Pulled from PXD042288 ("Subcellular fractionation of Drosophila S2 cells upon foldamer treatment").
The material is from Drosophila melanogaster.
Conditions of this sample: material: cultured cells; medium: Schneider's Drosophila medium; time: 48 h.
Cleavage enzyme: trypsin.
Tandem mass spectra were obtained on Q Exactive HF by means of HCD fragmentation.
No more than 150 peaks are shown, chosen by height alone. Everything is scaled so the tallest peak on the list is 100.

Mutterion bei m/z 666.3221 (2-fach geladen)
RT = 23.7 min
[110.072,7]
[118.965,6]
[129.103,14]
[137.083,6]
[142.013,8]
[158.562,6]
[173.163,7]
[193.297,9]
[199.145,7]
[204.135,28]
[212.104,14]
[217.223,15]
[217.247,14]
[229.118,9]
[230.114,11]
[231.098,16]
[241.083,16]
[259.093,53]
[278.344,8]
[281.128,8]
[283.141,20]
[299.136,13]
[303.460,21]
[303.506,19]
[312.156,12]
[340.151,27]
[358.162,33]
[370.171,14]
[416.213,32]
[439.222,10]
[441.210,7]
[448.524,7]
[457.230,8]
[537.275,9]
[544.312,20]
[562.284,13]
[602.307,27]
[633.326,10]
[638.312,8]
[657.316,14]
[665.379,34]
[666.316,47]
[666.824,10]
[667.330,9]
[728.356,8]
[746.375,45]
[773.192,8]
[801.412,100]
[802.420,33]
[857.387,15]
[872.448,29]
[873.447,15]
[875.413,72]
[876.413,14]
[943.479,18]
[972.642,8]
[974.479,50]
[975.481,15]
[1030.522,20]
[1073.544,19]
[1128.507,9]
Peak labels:
y8	875.41
b2	259.09
y9	974.48
parent 2+	666.32
y7	746.38
b3	358.16
y4	416.21
y2	204.14
b3-H2O	340.15
y5	544.31
y10	1073.54
a2	231.10
b2-H2O	241.08
y9 isotope	975.48
y1-H2O	129.10
y8 isotope	876.41
parent-H2O 2+	657.32
b4-H2O	439.22
parent 2+ isotope	666.82
int(EV)	229.12
y10 2+	537.28
parent 2+ 2nd isotope	667.33
b10	1128.51
b4	457.23
y7-H2O	728.36
int(VV)	199.15
Match: EEVVESDKPDGK (secure, 99%)
Mods: none
Elemental formula: C55H90N14O24
Precursor mass error: +3.3 ppm
Bonds covered: 7 of 11
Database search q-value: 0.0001
Precursor neutral mass: 1330.630 Da
Order not shown by the fragments: S6-D7, P9-D10, G11-K12